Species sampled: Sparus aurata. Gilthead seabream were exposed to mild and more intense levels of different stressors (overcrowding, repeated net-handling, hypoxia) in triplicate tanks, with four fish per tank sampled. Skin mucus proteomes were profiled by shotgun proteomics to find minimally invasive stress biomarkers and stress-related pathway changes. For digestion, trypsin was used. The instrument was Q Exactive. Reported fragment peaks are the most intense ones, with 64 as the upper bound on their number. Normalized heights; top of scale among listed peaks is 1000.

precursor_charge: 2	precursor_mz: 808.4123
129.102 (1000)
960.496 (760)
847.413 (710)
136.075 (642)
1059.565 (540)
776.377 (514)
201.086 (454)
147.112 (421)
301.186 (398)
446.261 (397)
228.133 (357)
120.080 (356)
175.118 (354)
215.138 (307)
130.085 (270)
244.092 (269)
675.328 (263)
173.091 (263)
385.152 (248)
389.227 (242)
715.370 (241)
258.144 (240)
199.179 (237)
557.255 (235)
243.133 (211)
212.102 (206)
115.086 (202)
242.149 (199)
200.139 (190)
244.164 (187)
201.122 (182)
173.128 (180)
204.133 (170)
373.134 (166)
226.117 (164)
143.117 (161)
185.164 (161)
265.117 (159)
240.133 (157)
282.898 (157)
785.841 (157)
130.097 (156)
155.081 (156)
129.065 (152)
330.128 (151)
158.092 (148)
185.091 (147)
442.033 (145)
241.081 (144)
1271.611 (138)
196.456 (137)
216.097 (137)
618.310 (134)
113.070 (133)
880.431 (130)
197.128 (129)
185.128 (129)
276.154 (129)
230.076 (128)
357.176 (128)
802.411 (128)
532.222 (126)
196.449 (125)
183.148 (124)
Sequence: AEENLVLATGGDLGEK
Assignment confidence: very high
Modifications: none
Precursor error: -0.0 ppm
Measured neutral mass: 1614.810 Da
Stretches of unproven order: A1-E2, N4-L5, G11-D12, L13-G14
Annotated peaks:
129.102 (1000) [y1-H2O]
960.496 (760) [y10]
847.413 (710) [y9]
136.075 (642) [n/a]
1059.565 (540) [y11]
776.377 (514) [y8]
201.086 (454) [b2]
147.112 (421) [y1]
301.186 (398) [n/a]
446.261 (397) [y4]
228.133 (357) [n/a]
120.080 (356) [n/a]
175.118 (354) [n/a]
215.138 (307) [n/a]
130.085 (270) [y1-NH3]
244.092 (269) [n/a]
675.328 (263) [y7]
173.091 (263) [a2]
385.152 (248) [n/a]
389.227 (242) [n/a]
715.370 (241) [n/a]
258.144 (240) [y2-H2O]
199.179 (237) [n/a]
557.255 (235) [b5]
243.133 (211) [n/a]
212.102 (206) [n/a]
115.086 (202) [n/a]
242.149 (199) [n/a]
200.139 (190) [n/a]
244.164 (187) [n/a]
201.122 (182) [n/a]
173.128 (180) [n/a]
204.133 (170) [n/a]
373.134 (166) [internal EEN]
226.117 (164) [n/a]
143.117 (161) [n/a]
185.164 (161) [n/a]
265.117 (159) [n/a]
240.133 (157) [n/a]
282.898 (157) [n/a]
785.841 (157) [n/a]
130.097 (156) [n/a]
155.081 (156) [n/a]
129.065 (152) [n/a]
330.128 (151) [b3]
158.092 (148) [n/a]
185.091 (147) [n/a]
442.033 (145) [n/a]
241.081 (144) [n/a]
1271.611 (138) [n/a]
196.456 (137) [n/a]
216.097 (137) [internal TGG]
618.310 (134) [y6]
113.070 (133) [n/a]
880.431 (130) [n/a]
197.128 (129) [n/a]
185.128 (129) [n/a]
276.154 (129) [y2]
230.076 (128) [internal GGD]
357.176 (128) [internal ENL]
802.411 (128) [n/a]
532.222 (126) [n/a]
196.449 (125) [n/a]
183.148 (124) [n/a]